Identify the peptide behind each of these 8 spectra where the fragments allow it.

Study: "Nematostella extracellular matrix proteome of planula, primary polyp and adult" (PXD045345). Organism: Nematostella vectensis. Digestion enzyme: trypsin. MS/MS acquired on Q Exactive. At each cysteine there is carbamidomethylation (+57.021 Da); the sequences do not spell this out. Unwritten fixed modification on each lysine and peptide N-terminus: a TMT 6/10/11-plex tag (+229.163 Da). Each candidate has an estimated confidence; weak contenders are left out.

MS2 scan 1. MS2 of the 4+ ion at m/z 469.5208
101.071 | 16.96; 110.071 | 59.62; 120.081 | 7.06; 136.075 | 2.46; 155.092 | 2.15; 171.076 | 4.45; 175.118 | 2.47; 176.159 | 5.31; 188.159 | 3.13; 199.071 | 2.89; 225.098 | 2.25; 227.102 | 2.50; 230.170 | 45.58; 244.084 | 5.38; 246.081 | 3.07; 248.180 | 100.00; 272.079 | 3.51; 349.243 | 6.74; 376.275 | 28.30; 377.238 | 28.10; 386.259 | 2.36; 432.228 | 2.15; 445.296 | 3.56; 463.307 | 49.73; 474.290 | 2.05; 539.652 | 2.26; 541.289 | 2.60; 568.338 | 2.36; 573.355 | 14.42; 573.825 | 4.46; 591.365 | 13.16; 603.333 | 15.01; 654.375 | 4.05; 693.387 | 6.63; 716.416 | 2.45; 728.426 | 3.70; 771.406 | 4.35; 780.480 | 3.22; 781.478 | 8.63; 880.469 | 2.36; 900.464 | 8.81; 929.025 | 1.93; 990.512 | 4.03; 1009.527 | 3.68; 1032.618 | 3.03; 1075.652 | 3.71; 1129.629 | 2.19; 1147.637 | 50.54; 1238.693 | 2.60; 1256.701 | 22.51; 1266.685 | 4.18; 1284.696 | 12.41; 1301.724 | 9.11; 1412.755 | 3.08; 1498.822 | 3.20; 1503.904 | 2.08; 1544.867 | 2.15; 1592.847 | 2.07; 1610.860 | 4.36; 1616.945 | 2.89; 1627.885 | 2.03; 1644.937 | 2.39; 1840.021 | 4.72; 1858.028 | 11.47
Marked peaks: -
Sequences that fit: no confident match

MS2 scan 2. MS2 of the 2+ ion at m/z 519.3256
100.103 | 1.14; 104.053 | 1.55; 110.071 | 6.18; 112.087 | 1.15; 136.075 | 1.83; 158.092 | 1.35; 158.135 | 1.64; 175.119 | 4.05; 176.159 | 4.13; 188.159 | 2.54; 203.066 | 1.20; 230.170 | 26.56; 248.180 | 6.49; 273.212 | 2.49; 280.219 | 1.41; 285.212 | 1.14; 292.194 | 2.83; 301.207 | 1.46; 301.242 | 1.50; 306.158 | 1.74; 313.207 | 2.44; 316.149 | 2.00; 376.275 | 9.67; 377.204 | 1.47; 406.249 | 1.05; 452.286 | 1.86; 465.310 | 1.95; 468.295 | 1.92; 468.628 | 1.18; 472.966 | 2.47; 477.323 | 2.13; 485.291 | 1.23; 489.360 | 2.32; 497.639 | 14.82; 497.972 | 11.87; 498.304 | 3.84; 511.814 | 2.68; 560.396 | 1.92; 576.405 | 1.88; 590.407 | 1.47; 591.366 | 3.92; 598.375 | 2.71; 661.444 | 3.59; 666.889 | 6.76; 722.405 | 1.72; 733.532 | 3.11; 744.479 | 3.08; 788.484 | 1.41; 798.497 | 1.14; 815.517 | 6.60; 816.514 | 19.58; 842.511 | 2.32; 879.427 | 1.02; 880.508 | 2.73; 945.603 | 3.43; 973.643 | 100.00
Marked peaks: -
Sequences that fit: no peptide assigned

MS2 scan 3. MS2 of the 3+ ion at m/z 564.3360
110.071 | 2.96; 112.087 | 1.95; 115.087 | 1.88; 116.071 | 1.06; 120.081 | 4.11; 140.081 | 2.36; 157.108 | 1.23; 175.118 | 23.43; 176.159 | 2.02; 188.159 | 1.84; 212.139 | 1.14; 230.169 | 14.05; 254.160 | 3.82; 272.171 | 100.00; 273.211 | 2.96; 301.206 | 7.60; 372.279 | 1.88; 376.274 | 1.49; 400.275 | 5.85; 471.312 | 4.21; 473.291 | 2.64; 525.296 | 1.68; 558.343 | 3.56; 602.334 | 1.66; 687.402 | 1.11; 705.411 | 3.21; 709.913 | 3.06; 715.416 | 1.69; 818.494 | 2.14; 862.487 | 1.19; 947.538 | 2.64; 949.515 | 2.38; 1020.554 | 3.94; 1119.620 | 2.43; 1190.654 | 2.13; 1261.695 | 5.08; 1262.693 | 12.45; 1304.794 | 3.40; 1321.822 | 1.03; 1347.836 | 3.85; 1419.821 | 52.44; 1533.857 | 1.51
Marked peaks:
* 175.118 = y1 +R
* 272.171 = y2 +P
* 301.206 = b1 +A
* 400.275 = b2 +V
* 471.312 = b3 +A
* 558.343 = b4 +S
* 705.411 = b5 +F
* 818.494 = b6 +L
* 947.538 = b7 +E
* 1304.794 = b8 +K
* 1419.821 = b9 +D
* 157.108 = y1-H2O
* 254.160 = y2-H2O
* 602.334 = y8-NH3²⁺
* 687.402 = b5-H2O
* 273.211 = a1
* 372.279 = a2
* 473.291 = internal-KD
* 715.416 = internal-LEKD
* 112.087 = imm(R-NH3)
* 120.081 = imm(F)
* 230.169 = tag ion
Sequences that fit: {"AVASFLEKDPR": "99%"}
Intensity explained: 82%

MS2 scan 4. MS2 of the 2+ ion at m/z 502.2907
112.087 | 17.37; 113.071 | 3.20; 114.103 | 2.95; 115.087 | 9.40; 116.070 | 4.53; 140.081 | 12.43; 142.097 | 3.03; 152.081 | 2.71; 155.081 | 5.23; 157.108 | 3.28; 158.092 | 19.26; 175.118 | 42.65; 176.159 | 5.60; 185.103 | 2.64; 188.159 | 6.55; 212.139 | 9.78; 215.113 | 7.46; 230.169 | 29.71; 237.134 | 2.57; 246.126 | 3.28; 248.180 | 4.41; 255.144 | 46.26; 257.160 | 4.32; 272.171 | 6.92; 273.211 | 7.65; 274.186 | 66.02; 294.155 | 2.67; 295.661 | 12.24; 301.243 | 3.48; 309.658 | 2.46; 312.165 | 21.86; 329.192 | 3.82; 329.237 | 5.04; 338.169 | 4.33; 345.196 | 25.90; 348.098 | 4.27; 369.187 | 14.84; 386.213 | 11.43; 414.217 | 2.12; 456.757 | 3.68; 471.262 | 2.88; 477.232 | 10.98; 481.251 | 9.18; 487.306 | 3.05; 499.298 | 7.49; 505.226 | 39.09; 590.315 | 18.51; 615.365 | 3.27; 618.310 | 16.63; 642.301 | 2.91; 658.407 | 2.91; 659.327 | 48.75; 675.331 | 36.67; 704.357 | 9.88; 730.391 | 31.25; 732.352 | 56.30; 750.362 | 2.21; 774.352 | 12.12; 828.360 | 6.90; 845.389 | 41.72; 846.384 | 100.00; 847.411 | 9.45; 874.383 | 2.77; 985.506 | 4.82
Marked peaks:
* 175.118 = y1 +R
* 274.186 = y2 +V
* 309.658 = y5²⁺ +TQD
* 675.331 = y6 +G
* 338.169 = y6²⁺
* 329.237 = b1 +V
* 487.306 = b3 +GT
* 615.365 = b4 +Q
* 730.391 = b5 +D
* 157.108 = y1-H2O
* 158.092 = y1-NH3
* 257.160 = y2-NH3
* 301.243 = a1
* 112.087 = imm(R-NH3)
* 230.169 = tag ion
Sequences that fit: {"VGTQDVR": "75%"}

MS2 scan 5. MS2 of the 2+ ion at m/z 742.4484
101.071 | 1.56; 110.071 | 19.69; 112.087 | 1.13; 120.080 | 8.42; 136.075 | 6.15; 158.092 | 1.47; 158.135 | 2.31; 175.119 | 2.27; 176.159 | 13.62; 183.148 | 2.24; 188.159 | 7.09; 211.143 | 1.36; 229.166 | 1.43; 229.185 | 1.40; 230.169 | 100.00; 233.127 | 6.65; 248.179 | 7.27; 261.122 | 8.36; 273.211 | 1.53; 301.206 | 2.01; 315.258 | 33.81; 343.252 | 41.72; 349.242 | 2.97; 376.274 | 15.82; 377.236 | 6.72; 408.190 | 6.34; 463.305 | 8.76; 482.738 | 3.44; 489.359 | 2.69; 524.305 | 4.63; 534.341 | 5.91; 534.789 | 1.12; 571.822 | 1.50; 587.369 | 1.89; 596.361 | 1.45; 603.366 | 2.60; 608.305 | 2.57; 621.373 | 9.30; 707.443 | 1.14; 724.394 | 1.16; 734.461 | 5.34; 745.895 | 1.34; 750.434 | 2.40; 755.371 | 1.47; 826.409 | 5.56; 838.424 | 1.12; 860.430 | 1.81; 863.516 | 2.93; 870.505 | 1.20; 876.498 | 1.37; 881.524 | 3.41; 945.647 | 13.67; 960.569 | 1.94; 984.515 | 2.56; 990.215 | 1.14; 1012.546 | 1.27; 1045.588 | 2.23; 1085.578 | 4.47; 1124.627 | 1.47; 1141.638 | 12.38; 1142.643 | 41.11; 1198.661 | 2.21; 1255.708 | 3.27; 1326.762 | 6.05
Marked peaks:
* 376.274 = y1 +K
* 463.305 = y2 +S
* 534.341 = y3 +A
* 621.373 = y4 +S
* 734.461 = y5 +L
* 881.524 = y6 +F
* 1141.638 = y8 +PY
* 343.252 = b1 +I
* 603.366 = b3 +PY
* 750.434 = b4 +F
* 863.516 = b5 +L
* 315.258 = a1
* 408.190 = internal-PYF
* 608.305 = internal-PYFLS
* 120.080 = imm(F)
* 136.075 = imm(Y)
* 230.169 = tag ion
Sequences that fit: {"IPYFLSASK": "95%"}
Intensity explained: 57%

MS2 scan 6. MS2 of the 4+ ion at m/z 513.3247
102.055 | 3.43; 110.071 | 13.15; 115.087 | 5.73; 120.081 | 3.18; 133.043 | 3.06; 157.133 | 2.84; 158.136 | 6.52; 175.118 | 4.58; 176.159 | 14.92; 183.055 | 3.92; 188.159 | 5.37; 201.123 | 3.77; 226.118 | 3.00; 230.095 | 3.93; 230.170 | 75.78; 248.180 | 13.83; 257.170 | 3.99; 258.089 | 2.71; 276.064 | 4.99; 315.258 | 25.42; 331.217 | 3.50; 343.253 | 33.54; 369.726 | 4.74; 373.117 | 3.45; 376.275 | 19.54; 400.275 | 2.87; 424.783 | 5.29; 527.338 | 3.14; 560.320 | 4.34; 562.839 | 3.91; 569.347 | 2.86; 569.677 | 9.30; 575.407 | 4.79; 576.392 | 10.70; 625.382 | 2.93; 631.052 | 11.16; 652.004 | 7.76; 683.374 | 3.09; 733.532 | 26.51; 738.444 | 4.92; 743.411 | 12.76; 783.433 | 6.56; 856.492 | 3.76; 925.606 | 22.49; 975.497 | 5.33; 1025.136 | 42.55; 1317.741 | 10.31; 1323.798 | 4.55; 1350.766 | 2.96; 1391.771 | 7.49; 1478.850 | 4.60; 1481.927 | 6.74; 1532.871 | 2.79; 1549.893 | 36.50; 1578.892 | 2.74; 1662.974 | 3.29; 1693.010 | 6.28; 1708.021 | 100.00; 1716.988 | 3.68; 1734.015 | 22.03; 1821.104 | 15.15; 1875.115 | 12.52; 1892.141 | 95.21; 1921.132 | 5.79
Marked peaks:
* 376.275 = y1 +K
* 733.532 = y2 +K
* 424.783 = y3²⁺ +D
* 562.839 = y5²⁺ +FE
* 1481.927 = y6 +K
* 1708.021 = y8 +PE
* 343.253 = b1 +I
* 569.347 = b3 +PE
* 1317.741 = b7
* 315.258 = a1
* 975.497 = internal-PEKFED
* 102.055 = imm(E)
* 120.081 = imm(F)
* 230.170 = tag ion
Sequences that fit: {"IPEKFEDKK": "80%"}

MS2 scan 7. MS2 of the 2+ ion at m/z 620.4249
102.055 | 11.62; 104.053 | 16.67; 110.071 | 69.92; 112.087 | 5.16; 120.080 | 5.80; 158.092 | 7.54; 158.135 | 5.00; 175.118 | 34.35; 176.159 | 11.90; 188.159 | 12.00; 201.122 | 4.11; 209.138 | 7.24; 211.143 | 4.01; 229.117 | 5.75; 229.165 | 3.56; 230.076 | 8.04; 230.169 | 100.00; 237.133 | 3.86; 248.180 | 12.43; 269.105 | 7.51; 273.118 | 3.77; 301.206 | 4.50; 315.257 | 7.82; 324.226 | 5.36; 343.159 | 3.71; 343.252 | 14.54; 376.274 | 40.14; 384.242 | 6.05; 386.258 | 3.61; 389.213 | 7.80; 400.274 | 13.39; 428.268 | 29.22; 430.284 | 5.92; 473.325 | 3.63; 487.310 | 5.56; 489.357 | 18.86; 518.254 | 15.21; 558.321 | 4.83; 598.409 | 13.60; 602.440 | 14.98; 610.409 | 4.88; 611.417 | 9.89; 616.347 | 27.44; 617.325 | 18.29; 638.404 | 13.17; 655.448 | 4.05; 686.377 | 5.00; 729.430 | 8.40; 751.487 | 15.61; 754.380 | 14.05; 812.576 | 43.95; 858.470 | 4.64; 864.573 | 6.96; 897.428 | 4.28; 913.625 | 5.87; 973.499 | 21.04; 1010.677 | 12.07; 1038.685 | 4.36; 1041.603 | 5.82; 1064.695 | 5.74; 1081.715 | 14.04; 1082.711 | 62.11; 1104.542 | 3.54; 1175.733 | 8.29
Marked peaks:
* 376.274 = y1 +K
* 489.357 = y2 +L
* 602.440 = y3 +L
* 812.576 = y5 +PL
* 913.625 = y6 +T
* 428.268 = b2 +PT
* 638.404 = b4 +PL
* 751.487 = b5 +L
* 864.573 = b6 +L
* 400.274 = a2
* 610.409 = a4
* 611.417 = p-H2O²⁺
* 324.226 = internal-PLL
* 230.169 = tag ion
Sequences that fit: {"PTPLLLK": "60%"}

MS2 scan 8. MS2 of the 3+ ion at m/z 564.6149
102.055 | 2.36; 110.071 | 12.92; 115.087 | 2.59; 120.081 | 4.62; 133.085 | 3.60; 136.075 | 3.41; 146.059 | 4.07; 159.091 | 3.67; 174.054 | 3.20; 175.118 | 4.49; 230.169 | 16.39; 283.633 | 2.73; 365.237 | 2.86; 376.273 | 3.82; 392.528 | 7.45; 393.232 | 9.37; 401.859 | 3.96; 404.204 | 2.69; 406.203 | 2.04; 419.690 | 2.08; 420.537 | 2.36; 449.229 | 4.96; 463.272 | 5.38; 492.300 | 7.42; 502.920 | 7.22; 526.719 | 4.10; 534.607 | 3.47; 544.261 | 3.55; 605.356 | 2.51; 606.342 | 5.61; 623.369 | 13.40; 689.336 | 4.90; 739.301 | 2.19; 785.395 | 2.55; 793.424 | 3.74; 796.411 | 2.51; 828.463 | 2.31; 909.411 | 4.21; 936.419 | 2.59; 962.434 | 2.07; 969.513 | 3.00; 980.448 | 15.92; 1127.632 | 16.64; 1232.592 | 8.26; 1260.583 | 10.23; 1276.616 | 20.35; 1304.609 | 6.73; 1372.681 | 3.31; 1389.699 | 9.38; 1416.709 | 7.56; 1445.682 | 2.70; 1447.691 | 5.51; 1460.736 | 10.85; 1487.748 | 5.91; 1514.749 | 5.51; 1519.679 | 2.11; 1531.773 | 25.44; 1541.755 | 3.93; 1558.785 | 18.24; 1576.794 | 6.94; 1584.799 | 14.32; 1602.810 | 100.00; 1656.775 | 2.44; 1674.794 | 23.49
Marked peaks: -
Sequences that fit: none found